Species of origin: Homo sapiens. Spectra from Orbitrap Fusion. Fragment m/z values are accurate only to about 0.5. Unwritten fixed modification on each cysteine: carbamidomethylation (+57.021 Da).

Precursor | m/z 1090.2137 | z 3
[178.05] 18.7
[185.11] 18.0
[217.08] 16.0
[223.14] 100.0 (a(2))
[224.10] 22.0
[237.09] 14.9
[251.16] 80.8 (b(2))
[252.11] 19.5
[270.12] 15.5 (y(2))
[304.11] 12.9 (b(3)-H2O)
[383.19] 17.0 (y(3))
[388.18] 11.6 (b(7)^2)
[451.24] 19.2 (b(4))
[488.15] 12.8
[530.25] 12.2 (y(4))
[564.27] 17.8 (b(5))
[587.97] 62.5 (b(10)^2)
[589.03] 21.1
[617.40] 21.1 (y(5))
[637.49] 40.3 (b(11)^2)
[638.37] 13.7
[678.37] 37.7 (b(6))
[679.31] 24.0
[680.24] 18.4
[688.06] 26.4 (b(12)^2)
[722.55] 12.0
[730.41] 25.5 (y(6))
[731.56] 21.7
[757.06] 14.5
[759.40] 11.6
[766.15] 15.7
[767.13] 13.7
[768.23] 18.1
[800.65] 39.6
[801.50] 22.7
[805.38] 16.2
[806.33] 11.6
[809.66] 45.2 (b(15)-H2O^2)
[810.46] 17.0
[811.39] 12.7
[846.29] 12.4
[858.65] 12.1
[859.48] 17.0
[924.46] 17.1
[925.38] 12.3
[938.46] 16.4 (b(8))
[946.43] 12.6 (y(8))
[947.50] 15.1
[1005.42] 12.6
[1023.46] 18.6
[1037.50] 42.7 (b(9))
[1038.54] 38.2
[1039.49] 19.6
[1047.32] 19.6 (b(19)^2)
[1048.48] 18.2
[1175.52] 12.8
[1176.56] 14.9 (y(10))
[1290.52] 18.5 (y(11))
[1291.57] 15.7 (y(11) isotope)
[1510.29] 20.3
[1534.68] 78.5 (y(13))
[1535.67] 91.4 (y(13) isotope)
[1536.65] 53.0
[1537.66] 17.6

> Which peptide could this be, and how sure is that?
HIAELNPYVHVTSSSVPFNETTDLSFLDK(+8)
ID confidence: 99%

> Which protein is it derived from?
Ubiquitin-like modifier-activating enzyme 6 (UBA6, A0AVT1), residues 125 to 153.